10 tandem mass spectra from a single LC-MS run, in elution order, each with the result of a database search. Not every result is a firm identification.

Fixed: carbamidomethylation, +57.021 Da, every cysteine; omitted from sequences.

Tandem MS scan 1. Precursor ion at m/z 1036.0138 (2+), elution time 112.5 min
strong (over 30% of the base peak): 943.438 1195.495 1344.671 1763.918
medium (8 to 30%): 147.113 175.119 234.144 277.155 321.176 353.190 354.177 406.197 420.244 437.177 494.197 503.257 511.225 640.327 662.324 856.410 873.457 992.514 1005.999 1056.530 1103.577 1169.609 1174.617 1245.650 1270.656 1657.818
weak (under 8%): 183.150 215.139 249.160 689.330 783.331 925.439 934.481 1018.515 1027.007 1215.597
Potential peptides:
1. Q(+0.98)GARGGCITLISSEGYVSSK 90%
2. QGARGGCITLISSEGYVSSK picked at isotope +1 5%
Either deamidation, or the instrument picked a heavier isotope.
Formula: C86H143N25O32S | Monoisotopic mass: 2070.0052 Da
Assigned peaks for the leading candidate:
147.113 y1
234.144 y2
321.176 y3
420.244 y4
640.327 y6
856.410 y8
943.438 y9
1056.530 y10
1169.609 y11
1270.656 y12
1657.818 y16
1215.597 b12
925.439 y9-H2O
934.481 y18-NH3++
511.225 b6-NH3
1027.007 p-H2O++
215.139 internal IT

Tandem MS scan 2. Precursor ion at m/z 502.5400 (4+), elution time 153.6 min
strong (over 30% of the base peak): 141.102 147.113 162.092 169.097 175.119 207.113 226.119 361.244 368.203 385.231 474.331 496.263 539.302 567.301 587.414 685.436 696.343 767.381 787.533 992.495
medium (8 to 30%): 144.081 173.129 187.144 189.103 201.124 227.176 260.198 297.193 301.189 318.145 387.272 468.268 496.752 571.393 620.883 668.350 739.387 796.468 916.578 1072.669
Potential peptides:
1. RGPGQAEAPAGVESILLTIK 99%
Formula: C88H151N25O28 | Monoisotopic mass: 2006.1160 Da
Assigned peaks:
147.113 y1
260.198 y2
361.244 y3
474.331 y4
587.414 y5
787.533 y7
916.578 y8
1072.669 y10
620.883 y12++
368.203 b4
496.263 b5
567.301 b6
696.343 b7
767.381 b8
992.495 b11
496.752 b11++
468.268 a5
668.350 a7
739.387 a8
141.102 internal AP-CO
169.097 internal AP
173.129 internal SI-CO
201.124 internal SI
226.119 internal PAG
227.176 internal IL

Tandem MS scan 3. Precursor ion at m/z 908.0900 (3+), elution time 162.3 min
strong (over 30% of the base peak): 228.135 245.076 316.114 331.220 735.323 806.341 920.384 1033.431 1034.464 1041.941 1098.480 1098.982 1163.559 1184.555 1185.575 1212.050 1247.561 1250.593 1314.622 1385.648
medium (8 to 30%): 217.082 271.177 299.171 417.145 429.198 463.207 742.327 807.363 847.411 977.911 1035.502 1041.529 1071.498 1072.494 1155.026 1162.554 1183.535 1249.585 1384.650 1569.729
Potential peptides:
1. GAVAGGLIQDLDNCSVMAVDCEDRR picked at isotope +1 90%
Formula: C108H181N35O41S3 | Monoisotopic mass: 2720.2316 Da
Assigned peaks:
331.220 y2
735.323 y5
806.341 y13++
920.384 y15++
977.911 y16++
1041.941 y17++
1098.480 y18++
1155.026 y19++
1183.535 y20++
1212.050 y21++
1247.561 y22++
228.135 b3
299.171 b4
1384.650 b14
1033.431 y17-NH3++
271.177 a4
1098.982 y18++ 13C
1385.648 b14 13C

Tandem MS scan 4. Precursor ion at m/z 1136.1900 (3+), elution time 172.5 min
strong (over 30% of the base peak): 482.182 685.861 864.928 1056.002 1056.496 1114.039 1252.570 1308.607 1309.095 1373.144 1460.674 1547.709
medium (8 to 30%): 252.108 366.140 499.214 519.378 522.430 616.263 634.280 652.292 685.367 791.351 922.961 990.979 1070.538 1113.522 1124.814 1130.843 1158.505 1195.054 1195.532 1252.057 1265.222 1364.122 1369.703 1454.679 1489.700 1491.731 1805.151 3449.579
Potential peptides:
1. NPTDAYQLNYDMHN(+0.98)PFDICAASYRPIYR 35%
2. NPTDAYQLNYDMHNPFDICAASYRPIYR picked at isotope +1 30%
3. NPTDAYQLN(+0.98)YDMHNPFDICAASYRPIYR 15%
4. NPTDAYQ(+0.98)LNYDMHNPFDICAASYRPIYR 10%
Assigned peaks for the leading candidate:
1369.703 y11
685.367 y11++
864.928 y14++
990.979 y16++
1056.496 y17++
1195.532 y19++
1252.570 y20++
1309.095 y21++
1373.144 y22++
1454.679 y23++
1547.709 y25++
499.214 b5
1364.122 y22-H2O++
482.182 b5-NH3

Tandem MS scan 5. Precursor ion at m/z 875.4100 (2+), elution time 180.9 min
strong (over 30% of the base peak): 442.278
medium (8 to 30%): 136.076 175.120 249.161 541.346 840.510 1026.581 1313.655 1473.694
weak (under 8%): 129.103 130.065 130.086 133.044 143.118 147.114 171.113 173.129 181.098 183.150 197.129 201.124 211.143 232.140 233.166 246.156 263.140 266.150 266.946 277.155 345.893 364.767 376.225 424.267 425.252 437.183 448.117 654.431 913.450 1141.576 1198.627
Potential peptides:
1. LYCN(+0.98)GDGEWLVPIGR 90%
Formula: C78H116N20O24S | Monoisotopic mass: 1748.8192 Da
Assigned peaks:
175.120 y1
232.140 y2
442.278 y4
541.346 y5
654.431 y6
840.510 y7
1026.581 y9
1198.627 y11
1313.655 y12
1473.694 y13
277.155 b2
437.183 b3
424.267 y4-H2O
425.252 y4-NH3
249.161 a2
143.118 internal IG-CO
171.113 internal IG
183.150 internal PI-CO
197.129 internal VP
211.143 internal PI
448.117 internal CN(+0.98)GD
133.044 imm C(cam)
136.076 imm Y

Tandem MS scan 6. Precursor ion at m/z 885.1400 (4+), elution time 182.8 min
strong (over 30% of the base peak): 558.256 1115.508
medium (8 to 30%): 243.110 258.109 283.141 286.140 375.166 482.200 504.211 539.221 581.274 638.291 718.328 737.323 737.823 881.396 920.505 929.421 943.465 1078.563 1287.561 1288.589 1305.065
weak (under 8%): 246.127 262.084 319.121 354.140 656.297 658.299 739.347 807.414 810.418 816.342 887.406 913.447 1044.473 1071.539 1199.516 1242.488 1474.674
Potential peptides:
1. EQGGQGVCLPNYEATCWLWGDPHYHSFDGR picked at isotope +1 65%
2. EQGGQGVCLPN(+0.98)YEATCWLWGDPHYHSFDGR 25%
Either deamidation, or the instrument picked a heavier isotope.
Assigned peaks for the leading candidate:
581.274 y5
718.328 y6
881.396 y7
1115.508 y9
558.256 y9++
1287.561 y11
737.323 y12++
258.109 b2
656.297 b7
816.342 b8
929.421 b9
354.140 b4-H2O
482.200 b5-H2O
539.221 b6-H2O
638.291 b7-H2O
243.110 internal QGG
375.166 internal PNY
504.211 internal PNYE
737.823 y12++ 13C

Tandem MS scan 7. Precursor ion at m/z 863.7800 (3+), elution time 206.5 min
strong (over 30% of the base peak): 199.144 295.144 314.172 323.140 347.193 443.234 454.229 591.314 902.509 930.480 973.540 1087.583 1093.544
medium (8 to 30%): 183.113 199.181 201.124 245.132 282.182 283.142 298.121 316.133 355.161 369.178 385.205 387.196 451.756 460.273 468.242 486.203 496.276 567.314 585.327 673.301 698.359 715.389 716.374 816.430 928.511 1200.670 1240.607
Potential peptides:
1. VVDASIMPSMVSGNLNAPTIMIAEK picked at isotope +1 90%
Formula: C111H190N28O36S3 | Monoisotopic mass: 2587.3060 Da
Assigned peaks:
347.193 y3
460.273 y4
591.314 y5
902.509 y8
451.756 y8++
973.540 y9
1087.583 y10
1200.670 y11
199.144 b2
314.172 b3
385.205 b4
585.327 b6
716.374 b7
443.234 y8-NH3++
1093.544 y21-H2O++
454.229 b5-H2O
567.314 b6-H2O
698.359 b7-H2O
183.113 internal SI-H2O
201.124 internal SI
245.132 internal IM
283.142 internal NAP
298.121 internal MPS-H2O
316.133 internal MPS

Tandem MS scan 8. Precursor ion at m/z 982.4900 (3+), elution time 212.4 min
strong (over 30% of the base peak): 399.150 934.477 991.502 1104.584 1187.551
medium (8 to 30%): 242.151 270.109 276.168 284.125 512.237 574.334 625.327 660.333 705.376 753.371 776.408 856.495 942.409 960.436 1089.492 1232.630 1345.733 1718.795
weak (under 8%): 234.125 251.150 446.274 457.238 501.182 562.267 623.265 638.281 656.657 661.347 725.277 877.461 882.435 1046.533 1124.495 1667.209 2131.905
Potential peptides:
1. GAASEQSETVQPGDEILQLGGTAMQGLTR picked at isotope +1 85%
2. none of these 15%
Formula: C121H202N36O47S | Monoisotopic mass: 2943.4244 Da
Assigned peaks:
276.168 y2
446.274 y4
574.334 y5
705.376 y6
776.408 y7
877.461 y8
934.477 y9
991.502 y10
1104.584 y11
1345.733 y13
960.436 b10
242.151 internal LQ
270.109 internal PGD
399.150 internal PGDE
512.237 internal PGDEI
625.327 internal PGDEIL

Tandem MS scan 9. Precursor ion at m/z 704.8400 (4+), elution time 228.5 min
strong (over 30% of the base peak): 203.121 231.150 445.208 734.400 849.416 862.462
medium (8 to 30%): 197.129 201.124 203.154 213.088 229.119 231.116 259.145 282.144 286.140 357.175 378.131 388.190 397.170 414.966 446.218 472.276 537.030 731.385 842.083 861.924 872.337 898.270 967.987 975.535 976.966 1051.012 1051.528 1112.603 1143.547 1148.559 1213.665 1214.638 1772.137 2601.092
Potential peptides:
1. VMEGLDAFDDLMQHTHIQPWYLR picked at isotope +1 90%
Formula: C127H187N33O36S2 | Monoisotopic mass: 2814.3258 Da
Assigned peaks:
734.400 y5
862.462 y6
975.535 y7
1112.603 y8
1213.665 y9
976.966 y15++
1143.547 y18++
231.116 b2
731.385 y11-NH3++
967.987 y15-H2O++
203.121 a2
201.124 internal LD-CO
229.119 internal LD
286.140 internal GLD
357.175 internal GLDA
378.131 internal FDD

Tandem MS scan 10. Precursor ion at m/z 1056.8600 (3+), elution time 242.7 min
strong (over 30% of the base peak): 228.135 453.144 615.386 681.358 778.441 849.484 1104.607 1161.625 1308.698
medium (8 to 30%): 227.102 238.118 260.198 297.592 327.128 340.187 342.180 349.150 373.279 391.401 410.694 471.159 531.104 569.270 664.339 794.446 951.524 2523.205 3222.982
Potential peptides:
1. INNPELLGQYMIDAGTEFGPGTAYGNALIK picked at isotope +1 55%
2. INNPELLGQ(+0.98)YMIDAGTEFGPGTAYGNALIK 35%
Either deamidation, or the instrument picked a heavier isotope.
Assigned peaks for the leading candidate:
260.198 y2
373.279 y3
615.386 y6
778.441 y7
849.484 y8
1104.607 y11
1161.625 y12
1308.698 y13
228.135 b2
342.180 b3
681.358 b6
794.446 b7
664.339 b6-NH3
227.102 internal PE
340.187 internal PEL
349.150 internal GQY

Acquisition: This one is from Homo sapiens. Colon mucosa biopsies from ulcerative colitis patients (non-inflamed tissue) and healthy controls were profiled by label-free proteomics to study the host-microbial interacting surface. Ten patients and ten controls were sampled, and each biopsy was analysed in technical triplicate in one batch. Digestion was done with trypsin. The experiment used HCD for fragmentation.